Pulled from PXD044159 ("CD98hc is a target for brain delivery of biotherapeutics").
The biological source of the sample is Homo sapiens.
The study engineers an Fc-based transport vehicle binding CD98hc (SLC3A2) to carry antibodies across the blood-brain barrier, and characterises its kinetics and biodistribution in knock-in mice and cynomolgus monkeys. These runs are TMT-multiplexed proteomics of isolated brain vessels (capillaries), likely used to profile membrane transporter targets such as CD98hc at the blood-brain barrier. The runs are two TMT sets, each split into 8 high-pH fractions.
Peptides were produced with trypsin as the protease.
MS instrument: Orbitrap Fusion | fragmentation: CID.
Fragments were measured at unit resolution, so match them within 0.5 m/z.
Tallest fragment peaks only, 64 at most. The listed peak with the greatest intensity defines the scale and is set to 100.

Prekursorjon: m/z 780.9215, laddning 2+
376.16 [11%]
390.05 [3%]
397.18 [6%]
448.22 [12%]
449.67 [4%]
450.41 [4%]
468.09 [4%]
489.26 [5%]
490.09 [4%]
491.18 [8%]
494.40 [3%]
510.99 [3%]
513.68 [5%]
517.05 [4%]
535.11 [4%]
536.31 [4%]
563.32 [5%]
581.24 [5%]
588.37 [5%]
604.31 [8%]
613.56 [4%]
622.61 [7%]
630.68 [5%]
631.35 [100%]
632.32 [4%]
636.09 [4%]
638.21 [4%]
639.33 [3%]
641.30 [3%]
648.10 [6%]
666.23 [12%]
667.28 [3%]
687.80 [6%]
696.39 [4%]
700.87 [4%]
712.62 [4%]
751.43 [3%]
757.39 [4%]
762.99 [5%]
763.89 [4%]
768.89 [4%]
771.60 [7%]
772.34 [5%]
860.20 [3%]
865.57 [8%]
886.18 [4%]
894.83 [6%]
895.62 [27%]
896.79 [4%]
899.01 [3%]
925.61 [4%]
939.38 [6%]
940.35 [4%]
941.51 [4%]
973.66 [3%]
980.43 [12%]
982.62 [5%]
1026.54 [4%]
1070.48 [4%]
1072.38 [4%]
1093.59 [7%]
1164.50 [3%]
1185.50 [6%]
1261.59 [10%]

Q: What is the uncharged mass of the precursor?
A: Neutral mass: 1559.828 Da; formula: (m/z − 1.00728) × 2.

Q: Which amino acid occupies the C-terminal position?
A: Lysine (K).

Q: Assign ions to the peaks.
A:
| m/z | ion |
|---|---|
| 376.16 | y1 |
| 491.18 | y2 |
| 604.31 | y3 |
| 751.43 | y4 |
| 865.57 | y5 |
| 980.43 | y6 |
| 1093.59 | y7 |
| 1164.50 | y8 |
| 1261.59 | y9 |
| 631.35 | y9²⁺ |
| 397.18 | b4 |
| 468.09 | b5 |
| 581.24 | b6 |
| 696.39 | b7 |
| 1070.48 | b10 |
| 1185.50 | b11 |
| 563.32 | b6-H2O |
| 939.38 | b9-H2O |

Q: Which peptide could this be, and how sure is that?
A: EGIPALDNFLDK(tmt) (confidence 90%)

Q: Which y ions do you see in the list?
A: y1, y2, y3, y4, y5, y6, y7, y8 and y9.

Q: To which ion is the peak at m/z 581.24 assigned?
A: m/z 581.24 is identified as b6, representing the first 6 residues (EGIPAL), charge 1+.

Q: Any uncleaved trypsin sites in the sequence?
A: There are none.